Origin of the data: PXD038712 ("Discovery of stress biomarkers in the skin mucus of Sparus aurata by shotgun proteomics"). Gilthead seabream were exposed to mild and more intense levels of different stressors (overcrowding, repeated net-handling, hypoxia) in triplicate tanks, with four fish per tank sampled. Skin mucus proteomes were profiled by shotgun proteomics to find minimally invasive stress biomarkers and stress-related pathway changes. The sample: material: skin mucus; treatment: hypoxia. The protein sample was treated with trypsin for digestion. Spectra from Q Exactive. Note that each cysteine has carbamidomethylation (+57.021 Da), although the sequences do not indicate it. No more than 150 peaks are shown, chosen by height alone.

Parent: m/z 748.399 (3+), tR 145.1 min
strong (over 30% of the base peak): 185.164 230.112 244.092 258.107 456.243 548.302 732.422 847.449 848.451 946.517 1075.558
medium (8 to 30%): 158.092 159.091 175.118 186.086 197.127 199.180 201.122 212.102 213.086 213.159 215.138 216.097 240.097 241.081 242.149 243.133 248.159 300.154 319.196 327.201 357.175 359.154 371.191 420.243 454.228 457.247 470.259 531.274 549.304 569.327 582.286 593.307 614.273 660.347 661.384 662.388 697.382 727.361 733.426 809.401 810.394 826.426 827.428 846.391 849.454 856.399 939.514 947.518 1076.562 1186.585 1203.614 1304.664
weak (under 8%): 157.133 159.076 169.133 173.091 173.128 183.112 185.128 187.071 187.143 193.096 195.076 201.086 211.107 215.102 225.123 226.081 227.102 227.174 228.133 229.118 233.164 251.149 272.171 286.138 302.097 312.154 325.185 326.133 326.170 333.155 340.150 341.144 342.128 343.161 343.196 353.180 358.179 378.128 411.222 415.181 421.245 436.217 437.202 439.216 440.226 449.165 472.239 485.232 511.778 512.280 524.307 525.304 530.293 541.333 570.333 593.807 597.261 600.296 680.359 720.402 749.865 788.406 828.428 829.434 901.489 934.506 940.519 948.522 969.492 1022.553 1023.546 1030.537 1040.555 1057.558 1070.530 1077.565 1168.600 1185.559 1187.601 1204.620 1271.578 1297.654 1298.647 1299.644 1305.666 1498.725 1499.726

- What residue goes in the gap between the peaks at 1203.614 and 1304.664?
  Delta = 101.050; match: threonine (T) (residue mass 101.048).

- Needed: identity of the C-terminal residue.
  Lysine, K.

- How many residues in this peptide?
  It contains 20 residues.

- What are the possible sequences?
  1) LVNEIQELTQEVDAIQTATK | confident

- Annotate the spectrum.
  [(248.16, "y2+"), (319.20, "y3+"), (420.24, "y4+"), (548.30, "y5+"), (661.38, "y6+"), (732.42, "y7+"), (847.45, "y8+"), (946.52, "y9+"), (1075.56, "y10+"), (1203.61, "y11+"), (1304.66, "y12+"), (213.16, "b2+"), (327.20, "b3+"), (456.24, "b4+"), (569.33, "b5+"), (697.38, "b6+"), (826.43, "b7+"), (939.51, "b8+"), (1040.56, "b9+"), (1297.65, "b11+"), (530.29, "y5-H2O+"), (531.27, "y5-NH3+"), (829.43, "y8-H2O+"), (1186.59, "y11-NH3+"), (593.31, "y11-H2O++"), (439.22, "b4-NH3+"), (680.36, "b6-NH3+"), (809.40, "b7-NH3+"), (1022.55, "b9-H2O+"), (185.16, "a2+"), (541.33, "a5+"), (157.13, "int(AI-CO)"), (159.08, "int(DA-CO)"), (173.09, "int(TA)"), (185.13, "int(AI)"), (187.07, "int(DA)"), (187.14, "int(LT-CO)"), (197.13, "int(LT-H2O)"), (201.12, "int(EV-CO)"), (211.11, "int(EV-H2O)"), (212.10, "int(TQ-H2O)"), (215.10, "int(VD)"), (215.14, "int(LT)"), (216.10, "int(NE-CO)"), (225.12, "int(EI-H2O)"), (226.08, "int(NE-H2O)"), (229.12, "int(EV)"), (230.11, "int(TQ)"), (240.10, "int(QE-H2O)"), (242.15, "int(IQ)"), (243.13, "int(EI)"), (244.09, "int(NE)"), (258.11, "int(QE)"), (286.14, "int(VDA)"), (300.15, "int(DAI)"), (325.19, "int(LTQ-H2O)"), (341.14, "int(TQE-H2O)"), (343.16, "int(VNE)"), (343.20, "int(LTQ)"), (353.18, "int(EIQ-H2O)"), (357.18, "int(NEI)"), (359.15, "int(TQE)"), (371.19, "int(EIQ)"), (415.18, "int(EVDA)"), (472.24, "int(QELT)"), (485.23, "int(NEIQ)"), (358.18, "int(NEI) iso1"), (421.25, "y4+ iso1"), (457.25, "b4+ iso1"), (549.30, "y5+ iso1"), (570.33, "b5+ iso1"), (593.81, "y11-H2O++ iso1"), (662.39, "y6+ iso1"), (733.43, "y7+ iso1"), (827.43, "b7+ iso1"), (828.43, "b7+ iso2"), (848.45, "y8+ iso1"), (849.45, "y8+ iso2"), (940.52, "b8+ iso1"), (947.52, "y9+ iso1"), (948.52, "y9+ iso2"), (1076.56, "y10+ iso1"), (1077.57, "y10+ iso2"), (1204.62, "y11+ iso1"), (1298.65, "b11+ iso1"), (1299.64, "b11+ iso2"), (1305.67, "y12+ iso1")]

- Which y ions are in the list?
  y2, y3, y4, y5, y6, y7, y8, y9, y10, y11 and y12.

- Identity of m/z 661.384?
  You are looking at y6+ at m/z 661.384, which corresponds to the last 6 residues (IQTATK), charge 1+.

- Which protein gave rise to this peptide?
  Dynactin 2 (p50) (DCTN2, A0A671Y654), residues 137 to 156.